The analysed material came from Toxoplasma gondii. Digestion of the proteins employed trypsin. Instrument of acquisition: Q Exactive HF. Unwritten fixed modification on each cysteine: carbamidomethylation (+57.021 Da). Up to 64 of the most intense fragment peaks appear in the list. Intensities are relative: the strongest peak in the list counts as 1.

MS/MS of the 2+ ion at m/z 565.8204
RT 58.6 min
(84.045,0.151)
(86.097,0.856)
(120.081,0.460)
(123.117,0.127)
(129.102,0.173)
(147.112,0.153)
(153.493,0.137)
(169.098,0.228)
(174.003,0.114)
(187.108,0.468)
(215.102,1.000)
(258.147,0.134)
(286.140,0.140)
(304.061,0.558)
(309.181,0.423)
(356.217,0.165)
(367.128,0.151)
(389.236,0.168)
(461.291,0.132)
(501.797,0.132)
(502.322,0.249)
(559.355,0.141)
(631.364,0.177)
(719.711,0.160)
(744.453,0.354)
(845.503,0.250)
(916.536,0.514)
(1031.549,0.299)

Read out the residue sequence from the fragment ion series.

Neutral mass 1129.626 Da (precursor m/z 565.8204, 2+).

y ions in order from the C-terminus, measured from water plus a proton (19.018):
y1 147.112: +128.094 = K
y3 389.236: +242.124 = a gap that could be E + L/I, or K + N
y4 502.322: +113.086 = L/I
y5 631.364: +129.042 = E
y6 744.453: +113.089 = L/I
y7 845.503: +101.050 = T
y8 916.536: +71.033 = A
y9 1031.549: +115.013 = D
The gap from the last y ion to the whole peptide (MH+) is 99.08, which corresponds to V

Reading from the N-terminal end, the b series starts at a proton (1.007):
b2 215.102: +214.095 = a gap that could be D + V
b3 286.140: +71.038 = A

Partial sequence: VDATLEL{242.124}K. L stands for leucine or isoleucine, which have the same mass.

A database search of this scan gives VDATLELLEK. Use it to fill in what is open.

242.124 Da is LE, whose residues add up to 242.127.
Peptide mass: 1129.623 Da (calculated).

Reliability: confident
Interpreted peaks: {"y1+": 147.11, "y3+": 389.24, "y4+": 502.32, "y5+": 631.36, "y6+": 744.45, "y7+": 845.50, "y8+": 916.54, "y9+": 1031.55, "b2+": 215.10, "b3+": 286.14, "y1-H2O+": 129.10, "a2+": 187.11, "a3+": 258.15, "internal LEL": 356.22, "imm(E-H2O)": 84.05, "imm(L/I)": 86.10}